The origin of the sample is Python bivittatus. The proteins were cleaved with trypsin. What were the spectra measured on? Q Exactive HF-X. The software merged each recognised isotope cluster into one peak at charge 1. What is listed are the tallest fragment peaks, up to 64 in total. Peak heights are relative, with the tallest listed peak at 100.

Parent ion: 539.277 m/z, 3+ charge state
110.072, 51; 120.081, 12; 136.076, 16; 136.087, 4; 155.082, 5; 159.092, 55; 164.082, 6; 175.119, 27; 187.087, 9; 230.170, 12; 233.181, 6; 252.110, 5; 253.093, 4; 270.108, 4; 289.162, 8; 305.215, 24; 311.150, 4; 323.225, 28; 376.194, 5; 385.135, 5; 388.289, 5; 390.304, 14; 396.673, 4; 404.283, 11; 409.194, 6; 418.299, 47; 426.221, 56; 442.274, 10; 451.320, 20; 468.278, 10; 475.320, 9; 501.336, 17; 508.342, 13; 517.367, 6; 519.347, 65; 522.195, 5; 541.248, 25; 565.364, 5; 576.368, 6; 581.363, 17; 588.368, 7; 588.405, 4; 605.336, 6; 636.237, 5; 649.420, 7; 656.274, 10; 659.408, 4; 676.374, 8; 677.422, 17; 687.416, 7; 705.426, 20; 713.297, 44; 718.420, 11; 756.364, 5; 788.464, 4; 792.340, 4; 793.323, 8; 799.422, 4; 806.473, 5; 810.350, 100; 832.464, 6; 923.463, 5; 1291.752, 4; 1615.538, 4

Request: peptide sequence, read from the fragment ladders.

Given a precursor m/z of 539.277 and a charge of 3+, the neutral mass equals 1614.809 Da.

y series | from C-terminus | start H2O + H+ (19.018):
y1 175.119: +156.101 = R
y2 289.162: +114.043 = N
y3 426.221: +137.059 = H
y4 541.248: +115.027 = D
y5 656.274: +115.026 = D
y6 713.297: +57.023 = G
y7 810.350: +97.053 = P
Intact peptide (MH+) less the final y ion: 805.47 = unidentified residues

Series: b; read from: N-terminus; start: a proton (1.007):
b1 418.299: +417.292 = L/I with the terminal +304.21
b2 519.347: +101.048 = T
b3 705.426: +186.079 = W
b4 806.473: +101.047 = T

The peptide in the match is (tmtpro)-LTWTPGDDHNR, at 1614.808 Da by calculation. Note that the steps do not separate L from I.

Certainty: 99%
Assignments: y1 175.119 | y2 289.162 | y3 426.221 | y4 541.248 | y5 656.274 | y6 713.297 | y7 810.350 | b1 418.299 | b2 519.347 | b3 705.426 | b4 806.473 | y3-NH3 409.194 | y7-H2O 792.340 | y7-NH3 793.323 | y7-H2O++ 396.673 | b2-H2O 501.336 | b3-H2O 687.416 | b4-H2O 788.464 | a1 390.304 | internal PG 155.082 | internal HN 252.110 | internal DH 253.093 | internal PGD 270.108 | internal PGDD 385.135 | internal PGDDH 522.195 | internal PGDDHN 636.237 | H immonium 110.072 | W immonium 159.092 | cleaved tag 305.215